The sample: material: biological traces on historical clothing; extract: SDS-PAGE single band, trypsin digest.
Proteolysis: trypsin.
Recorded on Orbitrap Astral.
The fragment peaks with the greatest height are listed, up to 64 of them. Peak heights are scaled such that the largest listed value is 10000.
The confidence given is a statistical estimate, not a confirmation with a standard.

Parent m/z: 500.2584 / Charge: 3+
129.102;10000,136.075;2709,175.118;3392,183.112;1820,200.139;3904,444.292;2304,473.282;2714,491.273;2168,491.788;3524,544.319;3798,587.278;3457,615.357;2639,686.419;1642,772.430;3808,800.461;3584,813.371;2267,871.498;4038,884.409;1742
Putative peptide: LRDSDPEAAAGLAGR
Posterior probability: 90%
Formula: C61H103N21O23
Theoretical neutral mass: 1497.7536 Da
Backbone bonds with an ion: 6 of 14
Marked peaks: {"y6": 544.319, "b5": 587.278, "y1": 175.118, "y5": 473.282, "y7": 615.357, "b7": 813.371, "b8": 884.409}